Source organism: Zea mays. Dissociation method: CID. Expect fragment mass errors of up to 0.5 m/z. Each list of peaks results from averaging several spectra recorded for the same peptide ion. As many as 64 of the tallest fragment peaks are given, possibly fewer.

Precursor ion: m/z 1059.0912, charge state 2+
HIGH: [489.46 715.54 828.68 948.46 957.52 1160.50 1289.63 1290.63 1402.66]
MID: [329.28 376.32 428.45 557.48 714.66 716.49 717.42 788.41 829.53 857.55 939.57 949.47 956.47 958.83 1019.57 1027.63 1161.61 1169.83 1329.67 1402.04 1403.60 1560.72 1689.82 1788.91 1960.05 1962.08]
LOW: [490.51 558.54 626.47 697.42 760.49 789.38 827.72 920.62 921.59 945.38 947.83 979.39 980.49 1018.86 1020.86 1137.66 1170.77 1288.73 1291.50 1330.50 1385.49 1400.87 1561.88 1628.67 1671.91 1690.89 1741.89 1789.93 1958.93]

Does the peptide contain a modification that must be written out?
Yes, it bears a TMT 6/10/11-plex tag on the N-terminus, carbamidomethylation on C4, carbamidomethylation on C6 and a TMT 6/10/11-plex tag on K14.

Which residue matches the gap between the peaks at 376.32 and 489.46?
Here the gap is 113.14, a match for leucine or isoleucine (L/I) with its residue mass of 113.08.

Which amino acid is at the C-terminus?
Lysine (K)

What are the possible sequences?
* [TMT6plex]-VVEC[Carbamidomethyl]AC[Carbamidomethyl]VIELPELK[TMT6plex] (near certain, 99%)

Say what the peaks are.
329.28: b1, 376.32: y1, 428.45: b2, 489.46: y2, 490.51: y2 13C, 557.48: b3, 558.54: b3 13C, 697.42: y4-H2O, 715.54: y4, 716.49: y4 13C, 717.42: b4, 760.49: a5, 788.41: b5, 789.38: b5 13C, 828.68: y5, 829.53: y5 13C, 920.62: a6, 939.57: y6-H2O, 948.46: b6, 949.47: b6 13C, 957.52: y6, 1019.57: a7, 1160.50: b8, 1161.61: b8 13C, 1169.83: y8, 1170.77: y8 13C, 1289.63: b9, 1290.63: b9 13C, 1329.67: y9, 1330.50: y9 13C, 1400.87: y10, 1402.66: b10, 1403.60: b10 13C, 1560.72: y11, 1561.88: y11 13C, 1628.67: b12, 1671.91: y12-H2O, 1689.82: y12, 1690.89: y12 13C, 1741.89: b13, 1788.91: y13, 1789.93: y13 13C